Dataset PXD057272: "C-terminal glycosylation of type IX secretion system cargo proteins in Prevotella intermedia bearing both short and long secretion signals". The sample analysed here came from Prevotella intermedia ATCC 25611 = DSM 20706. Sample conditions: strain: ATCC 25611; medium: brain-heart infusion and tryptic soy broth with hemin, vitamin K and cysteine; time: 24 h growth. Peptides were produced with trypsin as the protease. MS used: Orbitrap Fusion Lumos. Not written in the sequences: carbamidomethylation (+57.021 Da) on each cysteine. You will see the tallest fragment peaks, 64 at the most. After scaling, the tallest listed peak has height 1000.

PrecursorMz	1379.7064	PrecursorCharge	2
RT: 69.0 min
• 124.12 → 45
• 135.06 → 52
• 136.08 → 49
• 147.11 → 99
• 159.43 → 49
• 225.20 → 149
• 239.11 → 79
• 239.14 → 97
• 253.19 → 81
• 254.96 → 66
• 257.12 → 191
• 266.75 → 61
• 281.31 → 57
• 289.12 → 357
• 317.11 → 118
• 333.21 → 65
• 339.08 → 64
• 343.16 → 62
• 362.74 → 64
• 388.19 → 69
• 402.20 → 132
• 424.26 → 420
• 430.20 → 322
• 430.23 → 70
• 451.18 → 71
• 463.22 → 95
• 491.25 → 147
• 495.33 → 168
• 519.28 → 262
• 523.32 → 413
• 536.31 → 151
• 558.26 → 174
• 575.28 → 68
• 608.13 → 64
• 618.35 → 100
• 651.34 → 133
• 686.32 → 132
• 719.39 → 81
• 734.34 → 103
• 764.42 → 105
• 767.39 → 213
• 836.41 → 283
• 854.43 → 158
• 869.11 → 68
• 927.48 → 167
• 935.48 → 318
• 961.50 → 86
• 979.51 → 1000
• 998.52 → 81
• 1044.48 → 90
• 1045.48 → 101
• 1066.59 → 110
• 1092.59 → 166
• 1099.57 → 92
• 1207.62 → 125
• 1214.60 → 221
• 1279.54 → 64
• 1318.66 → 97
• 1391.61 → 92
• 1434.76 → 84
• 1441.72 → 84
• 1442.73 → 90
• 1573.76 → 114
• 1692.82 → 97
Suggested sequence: [Delta:H(2)C(2)]-LLGNVEDSVLEEVQDIPYTVGESVK - probable
Calculated monoisotopic mass: 2757.3960 Da | Error: +0.8 ppm | Share of listed intensity explained: 52% | From protein: Transcription termination/antitermination protein NusG (nusG, A0A0H5B8A8) | Protein positions: 110-134 | Neutral mass: 2757.398 Da
Explained peaks:
- y9, 979.51
- b4, 424.26
- b5, 523.32
- b9-H2O, 935.48
- b8-H2O, 836.41
- y5, 519.28
- b7, 767.39
- a5, 495.33
- y10, 1092.59
- b8, 854.43
- a2, 225.20
- y11, 1207.62
- b10, 1066.59
- y6, 618.35
- y1, 147.11
- y12-NH3, 1318.66
- y15, 1692.82
- y9-H2O, 961.50
- y13, 1434.76
- y7, 719.39
- b2, 253.19
- y3, 333.21
- int. NVE, 343.16
- imm. Y, 136.08